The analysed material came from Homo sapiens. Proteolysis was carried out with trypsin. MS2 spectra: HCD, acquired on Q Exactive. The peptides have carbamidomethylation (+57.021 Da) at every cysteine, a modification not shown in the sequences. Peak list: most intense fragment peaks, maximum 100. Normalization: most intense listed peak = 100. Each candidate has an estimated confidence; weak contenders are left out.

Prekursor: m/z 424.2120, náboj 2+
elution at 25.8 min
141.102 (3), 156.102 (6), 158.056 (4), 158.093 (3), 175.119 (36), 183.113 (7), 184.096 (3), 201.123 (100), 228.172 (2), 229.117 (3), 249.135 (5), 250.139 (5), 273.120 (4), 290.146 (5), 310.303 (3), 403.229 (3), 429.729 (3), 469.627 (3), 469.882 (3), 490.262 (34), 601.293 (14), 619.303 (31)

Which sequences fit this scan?
DLESLDR (confidence 0.98)

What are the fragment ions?
- y1-NH3, 158.093
- y1, 175.119
- a2, 201.123
- b2, 229.117
- y2-NH3, 273.120
- y2, 290.146
- y3, 403.229
- y4, 490.262
- y5-H2O, 601.293
- y5, 619.303

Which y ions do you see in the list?
y1, y2, y3, y4 and y5.